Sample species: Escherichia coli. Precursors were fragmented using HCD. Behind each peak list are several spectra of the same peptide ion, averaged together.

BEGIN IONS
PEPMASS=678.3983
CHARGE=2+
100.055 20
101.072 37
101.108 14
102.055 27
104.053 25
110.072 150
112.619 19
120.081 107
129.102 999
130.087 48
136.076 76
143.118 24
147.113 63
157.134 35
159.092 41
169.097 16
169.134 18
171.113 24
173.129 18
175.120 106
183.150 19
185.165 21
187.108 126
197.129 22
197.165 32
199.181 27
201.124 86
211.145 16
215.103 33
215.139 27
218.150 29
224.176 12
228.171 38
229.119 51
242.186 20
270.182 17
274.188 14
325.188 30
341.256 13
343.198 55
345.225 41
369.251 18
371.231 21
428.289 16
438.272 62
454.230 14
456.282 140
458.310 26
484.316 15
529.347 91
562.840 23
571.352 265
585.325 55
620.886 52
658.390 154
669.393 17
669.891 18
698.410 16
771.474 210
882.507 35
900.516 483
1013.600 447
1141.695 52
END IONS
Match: DVKIEIEAIAVR
Probability correct: 0.60
Runners-up: DVKLEIEAIAVR (prob. 0.35)
The I/L forms fit the peaks equally well.
Peak annotations (top candidate): 101.108 K immonium | 102.055 E immonium | 143.118 int(AV-CO) | 171.113 int(AV) | 175.120 y1 | 187.108 a2 | 215.103 b2 | 228.171 int(VK) | 242.186 int(KI) | 274.188 y2 | 325.188 b3-H2O | 341.256 int(VKI) | 343.198 b3 | 345.225 y3 | 371.231 int(KIE) | 428.289 a4 | 438.272 b4-H2O | 456.282 b4 | 458.310 y4 | 484.316 int(KIEI) | 529.347 y5 | 562.840 y10-NH3²⁺ | 571.352 y10²⁺ | 585.325 b5 | 620.886 y11²⁺ | 658.390 y6 | 669.393 precursor-H2O²⁺ | 669.891 precursor-NH3²⁺ | 698.410 b6 | 771.474 y7 | 882.507 y8-H2O | 900.516 y8 | 1013.600 y9 | 1141.695 y10